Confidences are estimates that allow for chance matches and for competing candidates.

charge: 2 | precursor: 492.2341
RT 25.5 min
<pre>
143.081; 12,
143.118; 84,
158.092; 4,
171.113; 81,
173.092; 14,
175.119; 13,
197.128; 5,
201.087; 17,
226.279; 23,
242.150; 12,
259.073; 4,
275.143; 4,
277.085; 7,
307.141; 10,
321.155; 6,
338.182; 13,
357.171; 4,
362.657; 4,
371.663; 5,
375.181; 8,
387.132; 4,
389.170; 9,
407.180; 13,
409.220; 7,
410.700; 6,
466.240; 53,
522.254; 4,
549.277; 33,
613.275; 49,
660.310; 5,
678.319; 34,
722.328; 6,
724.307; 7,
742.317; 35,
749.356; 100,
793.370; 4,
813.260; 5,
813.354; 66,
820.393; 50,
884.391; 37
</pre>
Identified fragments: 143.081 -> internal AA | 143.118 -> a2 | 158.092 -> y1-NH3 | 171.113 -> b2 | 173.092 -> internal AE-CO | 175.119 -> y1 | 201.087 -> internal AE | 242.150 -> b3 | 259.073 -> internal EM[Oxidation]-H2O | 275.143 -> y5-CH4SO^2 | 277.085 -> internal EM[Oxidation] | 307.141 -> y5^2 | 321.155 -> y2-NH3 | 338.182 -> y2 | 362.657 -> y6-H2O^2 | 371.663 -> y6^2 | 375.181 -> y7-CH4SO^2 | 407.180 -> y7^2 | 409.220 -> y3 | 466.240 -> y4 | 549.277 -> y5-CH4SO | 613.275 -> y5 | 678.319 -> y6-CH4SO | 724.307 -> y6-H2O | 742.317 -> y6 | 749.356 -> y7-CH4SO | 813.354 -> y7 | 820.393 -> y8-CH4SO | 884.391 -> y8
Likeliest peptide: VAAEM[Oxidation]GAYR
Estimated probability: 99%
Calculated mass: 982.4542 Da; Precursor mass error: -0.6 ppm; Measured neutral mass: 982.454 Da

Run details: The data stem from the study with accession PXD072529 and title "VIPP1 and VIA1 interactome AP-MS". Organisms in this study: Synechocystis sp. PCC 6803 and Chlamydomonas reinhardtii. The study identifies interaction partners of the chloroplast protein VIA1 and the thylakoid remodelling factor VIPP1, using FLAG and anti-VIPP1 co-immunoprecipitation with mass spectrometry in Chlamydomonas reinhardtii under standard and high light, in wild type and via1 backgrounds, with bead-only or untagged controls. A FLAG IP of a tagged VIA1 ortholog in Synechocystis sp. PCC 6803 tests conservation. Digitonin lysis, anti-VIPP1 (Protein A Dynabeads) or anti-FLAG M2 immunoprecipitation, SDS-PAGE, in-gel reduction, alkylation and trypsin digestion; nano-LC C18 with Orbitrap Exploris 480 FAIMS DDA or Orbitrap Astral DIA. Sample details: extract: co-immunoprecipitation eluate, in-gel trypsin digest. Proteins were cut into peptides with trypsin. Note that fragmentation was by HCD.